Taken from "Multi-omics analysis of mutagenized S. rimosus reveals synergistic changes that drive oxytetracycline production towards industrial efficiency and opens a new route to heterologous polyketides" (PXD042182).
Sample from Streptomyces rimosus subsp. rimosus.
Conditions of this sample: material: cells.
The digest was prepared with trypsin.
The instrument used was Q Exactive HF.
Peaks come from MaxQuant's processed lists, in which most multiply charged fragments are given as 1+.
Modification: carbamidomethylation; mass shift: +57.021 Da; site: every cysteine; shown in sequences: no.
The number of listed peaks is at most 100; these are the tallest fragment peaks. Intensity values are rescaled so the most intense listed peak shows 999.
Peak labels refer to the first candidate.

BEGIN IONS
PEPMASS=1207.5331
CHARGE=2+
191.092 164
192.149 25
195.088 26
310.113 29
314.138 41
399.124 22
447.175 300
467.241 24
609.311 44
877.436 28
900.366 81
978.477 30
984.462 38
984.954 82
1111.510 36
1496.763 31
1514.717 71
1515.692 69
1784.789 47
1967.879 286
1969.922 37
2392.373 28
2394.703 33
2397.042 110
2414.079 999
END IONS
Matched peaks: y5 (609.31) | y8 +PGN (877.44) | y9 +T (978.48) | y14 (1514.72) | y19 (1967.88) | y19²⁺ (984.46) | b2 +HG (195.09) | b4 +HD (447.18) | b9 (900.37) | b3-H2O (314.14) | p (2414.08) | int(GHD) (310.11)
Peptide call: HGHDPSPGDHAQAETPGNPHAER (confidence 90%)
PTMs: none
Matched intensity: 74%
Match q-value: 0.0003
Observed mass: 2413.052 Da